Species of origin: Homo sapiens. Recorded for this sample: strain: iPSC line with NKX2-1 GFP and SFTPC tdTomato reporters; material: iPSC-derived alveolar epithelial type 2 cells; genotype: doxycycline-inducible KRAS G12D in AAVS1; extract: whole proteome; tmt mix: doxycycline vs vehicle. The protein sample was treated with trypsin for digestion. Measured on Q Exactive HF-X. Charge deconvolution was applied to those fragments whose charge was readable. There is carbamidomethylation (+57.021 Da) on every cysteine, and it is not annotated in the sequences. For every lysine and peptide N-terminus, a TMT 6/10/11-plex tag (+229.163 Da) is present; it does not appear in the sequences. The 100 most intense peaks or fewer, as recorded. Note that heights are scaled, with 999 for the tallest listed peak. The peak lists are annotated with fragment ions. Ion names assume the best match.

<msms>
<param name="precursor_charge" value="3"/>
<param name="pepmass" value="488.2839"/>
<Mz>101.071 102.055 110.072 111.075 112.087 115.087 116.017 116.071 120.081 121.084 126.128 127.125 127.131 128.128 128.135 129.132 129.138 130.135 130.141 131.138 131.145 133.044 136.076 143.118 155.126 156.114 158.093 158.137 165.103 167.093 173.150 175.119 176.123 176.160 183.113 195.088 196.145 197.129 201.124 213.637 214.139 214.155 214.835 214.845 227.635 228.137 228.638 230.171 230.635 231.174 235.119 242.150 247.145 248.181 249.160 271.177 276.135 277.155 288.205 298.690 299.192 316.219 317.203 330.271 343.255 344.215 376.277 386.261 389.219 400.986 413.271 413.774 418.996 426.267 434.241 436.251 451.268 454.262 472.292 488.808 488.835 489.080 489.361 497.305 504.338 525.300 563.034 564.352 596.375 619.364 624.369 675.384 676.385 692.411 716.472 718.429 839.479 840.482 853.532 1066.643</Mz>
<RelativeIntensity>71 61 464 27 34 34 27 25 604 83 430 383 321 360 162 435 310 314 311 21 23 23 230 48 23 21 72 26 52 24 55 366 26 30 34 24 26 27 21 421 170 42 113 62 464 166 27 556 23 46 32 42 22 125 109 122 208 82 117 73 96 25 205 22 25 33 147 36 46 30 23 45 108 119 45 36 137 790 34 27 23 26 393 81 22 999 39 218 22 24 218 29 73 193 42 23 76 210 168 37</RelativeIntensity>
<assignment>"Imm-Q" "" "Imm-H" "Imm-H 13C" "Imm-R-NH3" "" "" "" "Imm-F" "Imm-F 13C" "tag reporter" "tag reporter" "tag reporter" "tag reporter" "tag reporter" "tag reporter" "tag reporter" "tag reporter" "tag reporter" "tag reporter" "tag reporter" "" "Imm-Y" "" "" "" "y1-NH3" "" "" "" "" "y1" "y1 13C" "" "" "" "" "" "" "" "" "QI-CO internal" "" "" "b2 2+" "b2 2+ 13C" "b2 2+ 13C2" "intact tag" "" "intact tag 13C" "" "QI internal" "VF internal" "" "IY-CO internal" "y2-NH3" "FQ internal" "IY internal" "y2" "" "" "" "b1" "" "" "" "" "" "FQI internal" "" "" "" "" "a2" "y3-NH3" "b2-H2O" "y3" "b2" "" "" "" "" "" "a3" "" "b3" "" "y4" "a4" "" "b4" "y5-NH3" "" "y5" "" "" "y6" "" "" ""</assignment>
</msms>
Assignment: SHAVFQIYLR
ID confidence: confident, 99%
Modifications: only the fixed ones | Elemental formula: C66[13C]4H108N17[15N]O16 | Precursor mass error: +0.2 ppm | Share of listed intensity explained: 76% | Species: Homo sapiens | Measured neutral mass: 1461.830 Da